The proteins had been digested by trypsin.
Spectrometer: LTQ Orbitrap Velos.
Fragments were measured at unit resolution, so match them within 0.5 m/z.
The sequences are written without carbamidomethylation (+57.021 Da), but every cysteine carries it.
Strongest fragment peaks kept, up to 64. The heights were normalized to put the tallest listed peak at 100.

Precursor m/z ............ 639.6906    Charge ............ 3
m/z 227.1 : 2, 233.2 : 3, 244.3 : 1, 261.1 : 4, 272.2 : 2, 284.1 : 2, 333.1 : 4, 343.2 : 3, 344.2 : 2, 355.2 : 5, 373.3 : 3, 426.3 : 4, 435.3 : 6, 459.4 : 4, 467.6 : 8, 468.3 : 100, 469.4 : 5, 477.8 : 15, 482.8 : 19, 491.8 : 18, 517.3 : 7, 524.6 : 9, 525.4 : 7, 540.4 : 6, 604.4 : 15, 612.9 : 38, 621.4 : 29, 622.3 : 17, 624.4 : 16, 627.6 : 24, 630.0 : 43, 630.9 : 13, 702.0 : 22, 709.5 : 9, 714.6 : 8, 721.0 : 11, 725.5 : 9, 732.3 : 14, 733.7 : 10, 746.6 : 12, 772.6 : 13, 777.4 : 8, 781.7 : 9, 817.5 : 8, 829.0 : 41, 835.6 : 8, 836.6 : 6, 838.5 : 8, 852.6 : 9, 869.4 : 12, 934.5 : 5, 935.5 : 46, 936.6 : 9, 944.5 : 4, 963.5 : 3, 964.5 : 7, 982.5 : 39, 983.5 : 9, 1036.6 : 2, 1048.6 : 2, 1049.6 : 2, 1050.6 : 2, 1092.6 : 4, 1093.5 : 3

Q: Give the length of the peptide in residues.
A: Length: 16 residues.

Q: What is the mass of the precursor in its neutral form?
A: In daltons, 1916.050, from (m/z − 1.00728) × 3.

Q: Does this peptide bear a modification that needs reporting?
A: Yes, as follows: a heavy SILAC label on K16.

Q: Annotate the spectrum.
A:
284.1,y2+ +EK[Label:13C(6)15N(2)]
355.2,y3+ +A
468.3,y4+ +L
709.5,y6+ +QL
838.5,y7+ +E
935.5,y8+ +P
1048.6,y9+ +L
772.6,y13++
829.0,y14++ +L
261.1,b2+ +FL
869.4,b7+
435.3,b7++
982.5,b8+ +L
491.8,b8++
540.4,b9++ +P
725.5,b12++ +EQL
781.7,b13++ +L
817.5,b14++ +A
459.4,y8-H2O++
621.4,b5-H2O+
964.5,b8-H2O+
482.8,b8-H2O++
233.2,a2+
469.4,y4+ iso1
936.6,y8+ iso1
983.5,b8+ iso1

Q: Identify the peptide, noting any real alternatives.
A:
1. FLLHQETLPEQLLAEK[Label:13C(6)15N(2)] [high]